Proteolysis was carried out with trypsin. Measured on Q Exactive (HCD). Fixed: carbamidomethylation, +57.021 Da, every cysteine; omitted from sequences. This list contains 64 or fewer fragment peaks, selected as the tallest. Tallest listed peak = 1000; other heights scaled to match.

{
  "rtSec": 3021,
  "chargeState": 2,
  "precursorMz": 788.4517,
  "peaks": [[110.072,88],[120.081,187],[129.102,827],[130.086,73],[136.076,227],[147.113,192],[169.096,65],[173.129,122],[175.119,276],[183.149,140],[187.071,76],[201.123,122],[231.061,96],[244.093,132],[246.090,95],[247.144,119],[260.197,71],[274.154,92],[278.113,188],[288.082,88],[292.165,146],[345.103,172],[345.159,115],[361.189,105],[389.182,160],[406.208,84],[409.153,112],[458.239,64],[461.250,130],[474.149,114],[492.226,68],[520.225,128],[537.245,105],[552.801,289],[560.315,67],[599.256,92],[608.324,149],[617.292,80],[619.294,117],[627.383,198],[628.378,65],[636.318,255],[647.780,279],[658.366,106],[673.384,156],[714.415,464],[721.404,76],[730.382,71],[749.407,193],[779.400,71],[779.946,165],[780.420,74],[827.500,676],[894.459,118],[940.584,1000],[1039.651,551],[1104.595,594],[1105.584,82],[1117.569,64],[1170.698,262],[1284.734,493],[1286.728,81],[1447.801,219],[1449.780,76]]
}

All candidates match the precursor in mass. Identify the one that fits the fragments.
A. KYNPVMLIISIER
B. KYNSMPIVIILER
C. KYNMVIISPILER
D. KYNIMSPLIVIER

Candidate C: KYNMVIISPILER. Matched b and y ion counts: 6 for A, 6 for B, 14 for C and 6 for D.

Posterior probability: 0.99
Fragment annotation:
Y immonium: 136.076
internal IS-CO: 173.129
y1: 175.119
internal IS: 201.123
internal NM: 246.090
b2-H2O: 274.154
internal YN: 278.113
b2: 292.165
internal NMV: 345.159
b3-NH3: 389.182
b3: 406.208
internal YNM: 409.153
b4-NH3: 520.225
b4: 537.245
a5: 608.324
b5-NH3: 619.294
y5: 627.383
b5: 636.318
y6: 714.415
a6: 721.404
b6: 749.407
y7: 827.500
y8: 940.584
y9: 1039.651
y10: 1170.698
y11: 1284.734
y12: 1447.801